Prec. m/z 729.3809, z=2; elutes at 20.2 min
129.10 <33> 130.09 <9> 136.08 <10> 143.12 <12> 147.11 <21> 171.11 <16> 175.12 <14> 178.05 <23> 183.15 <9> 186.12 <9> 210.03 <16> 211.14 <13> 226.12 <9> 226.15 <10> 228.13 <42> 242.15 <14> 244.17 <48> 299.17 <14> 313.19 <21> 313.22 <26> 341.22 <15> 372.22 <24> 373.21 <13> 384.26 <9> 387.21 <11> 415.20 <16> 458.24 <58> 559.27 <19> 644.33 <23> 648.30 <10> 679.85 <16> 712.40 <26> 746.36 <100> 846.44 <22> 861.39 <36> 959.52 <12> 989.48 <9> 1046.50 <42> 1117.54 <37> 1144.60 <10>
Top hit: VAGLAGKDPVQC[Carbamidomethyl]SR
Confidence in the match: confident
Mods: carbamidomethylation on C12; Bonds covered: 9 of 13; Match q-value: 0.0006; Organism: Homo sapiens; Measured neutral mass: 1456.747 Da; Order not shown by the fragments: P9-S13
Interpreted peaks: y6 = 746.36; y9 = 1046.50; b3 = 228.13; y10 = 1117.54; y7 = 861.39; a4 = 313.22; b8 = 712.40; y12²⁺ = 644.33; int AGLA = 313.19; y10²⁺ = 559.27; y13²⁺ = 679.85; b2 = 171.11; b4 = 341.22; int GLAG = 299.17; y1 = 175.12; int AGL = 242.15; a2 = 143.12; y8 = 989.48; int GK = 186.12

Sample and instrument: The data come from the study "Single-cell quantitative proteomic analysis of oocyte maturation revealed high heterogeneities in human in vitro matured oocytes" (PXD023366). Sample source (organism): Homo sapiens. Experimental condition: material: oocyte (single cell); time: germinal vesicle stage; treatment: none (immature). Enzymatic digestion was performed using trypsin. Instrument: Q Exactive HF (fragmentation by HCD).